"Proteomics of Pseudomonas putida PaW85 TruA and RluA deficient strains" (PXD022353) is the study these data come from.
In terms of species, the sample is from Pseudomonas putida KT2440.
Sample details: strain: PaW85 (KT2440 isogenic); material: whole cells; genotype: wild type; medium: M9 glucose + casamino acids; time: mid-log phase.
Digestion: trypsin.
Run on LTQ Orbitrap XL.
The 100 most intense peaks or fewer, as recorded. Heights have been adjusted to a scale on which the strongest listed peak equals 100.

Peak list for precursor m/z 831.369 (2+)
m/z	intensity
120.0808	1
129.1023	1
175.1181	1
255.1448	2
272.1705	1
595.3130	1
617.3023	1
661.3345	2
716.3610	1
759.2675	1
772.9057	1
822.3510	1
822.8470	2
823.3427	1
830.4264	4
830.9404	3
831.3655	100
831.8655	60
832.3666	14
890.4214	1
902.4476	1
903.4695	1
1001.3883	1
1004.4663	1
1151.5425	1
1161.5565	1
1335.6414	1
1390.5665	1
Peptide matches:
1. C[+57.0215]N[-17.0265]SREELEQNFPR	40%
2. another sequence or form	60%
Observed mass: 1660.723 Da
Fragment assignments:
- 120.0808: immonium F
- 175.1181: y1
- 255.1448: y2-17
- 272.1705: y2
- 661.3345: y5
- 759.2675: b6
- 822.3510: precursor-18^2
- 822.8470: precursor-17^2
- 823.3427: precursor-17^2+i
- 831.3655: precursor^2
- 831.8655: precursor^2+i
- 832.3666: precursor^2+2i
- 903.4695: y7
- 1001.3883: b8
- 1161.5565: y9
- 1390.5665: b11